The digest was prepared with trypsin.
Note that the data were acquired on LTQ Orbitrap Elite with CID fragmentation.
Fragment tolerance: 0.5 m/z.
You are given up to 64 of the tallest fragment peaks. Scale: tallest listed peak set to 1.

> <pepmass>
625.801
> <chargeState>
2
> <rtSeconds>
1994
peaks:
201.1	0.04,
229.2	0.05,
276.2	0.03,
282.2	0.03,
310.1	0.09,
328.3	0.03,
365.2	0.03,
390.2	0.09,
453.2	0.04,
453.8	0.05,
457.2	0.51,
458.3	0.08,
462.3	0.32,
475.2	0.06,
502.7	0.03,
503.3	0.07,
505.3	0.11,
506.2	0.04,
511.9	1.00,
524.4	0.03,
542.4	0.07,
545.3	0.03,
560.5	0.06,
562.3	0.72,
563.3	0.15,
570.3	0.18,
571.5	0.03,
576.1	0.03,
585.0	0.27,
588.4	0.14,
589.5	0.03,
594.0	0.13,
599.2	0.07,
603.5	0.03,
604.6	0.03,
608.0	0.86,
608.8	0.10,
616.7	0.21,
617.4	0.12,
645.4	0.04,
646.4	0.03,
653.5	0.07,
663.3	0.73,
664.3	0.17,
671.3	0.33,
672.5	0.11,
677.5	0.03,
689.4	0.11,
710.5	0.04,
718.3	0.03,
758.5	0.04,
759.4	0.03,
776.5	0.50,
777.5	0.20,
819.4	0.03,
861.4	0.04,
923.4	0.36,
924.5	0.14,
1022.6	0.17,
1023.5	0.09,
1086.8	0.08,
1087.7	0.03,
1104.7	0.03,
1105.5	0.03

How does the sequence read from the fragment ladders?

Given a precursor m/z of 625.801 and a charge of 2+, the neutral mass equals 1249.587 Da.

y ladder, read from the C-terminal end, beginning with water plus a proton (19.018):
y2 276.2: +257.2 = a gap that may be A + W, or E + K/Q, or R + T (this step gives no order)
y3 390.2: +114.0 = N
y4 505.3: +115.1 = D
y5 562.3: +57.0 = G
y6 663.3: +101.0 = T
y7 776.5: +113.2 = L/I
y8 923.4: +146.9 = tentatively F, or M(+15.99)
y9 1022.6: +99.2 = V
Step from the last y ion to MH+: 228.0 = a gap that may be D + L/I, or E + V, or M + P, or N + N (this step gives no order)

b series from the N-terminal end, starting value H+ (1.007):
b2 229.2: +228.2 = a gap that may be D + L/I, or E + V, or M + P, or N + N (this step gives no order)
b3 328.3: +99.1 = V
b4 475.2: +146.9 = tentatively F, or M(+15.99)
b5 588.4: +113.2 = L/I
b6 689.4: +101.0 = T
b8 861.4: +172.0 = a gap that may be A + T, or D + G (this step gives no order)
The gap from the last b ion to the whole peptide (MH+, less water) is 371.2, which corresponds to residues left unassigned

Combined: <gap 228.2>V<gap 146.9>LTGDN<gap 257.2>. These steps give only the mass of each gap. Mass does not tell L from I, so L stands for either.

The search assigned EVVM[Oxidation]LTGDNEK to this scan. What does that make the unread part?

The gap of 228.2 is EV, calculated 228.111.
The gap of 146.9 is M[Oxidation], calculated 147.035.
The gap of 257.2 is EK, calculated 257.138.
Its calculated mass is 1249.586 Da, and the precursor gives 1249.587.

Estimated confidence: secure
Peak identities: 511.9 is y9^2, 663.3 is y6, 562.3 is y5, 457.2 is b4-H2O, 776.5 is y7, 923.4 is y8, 671.3 is b6-H2O, 462.3 is y8^2, 616.7 is p-H2O^2, 777.5 is y7+i, 570.3 is b5-H2O, 1022.6 is y9, 664.3 is y6+i, 563.3 is y5+i, 588.4 is b5, 924.5 is y8+i, 689.4 is b6, 672.5 is b6-H2O+i, 505.3 is y4, 310.1 is b3-H2O, 1023.5 is y9+i, 390.2 is y3, 475.2 is b4, 229.2 is b2, 645.4 is y6-H2O, 506.2 is y4+i, 201.1 is a2, 758.5 is y7-H2O, 861.4 is b8, 276.2 is y2, 545.3 is y5-NH3, 571.5 is b5-H2O+i, 589.5 is b5+i, 328.3 is b3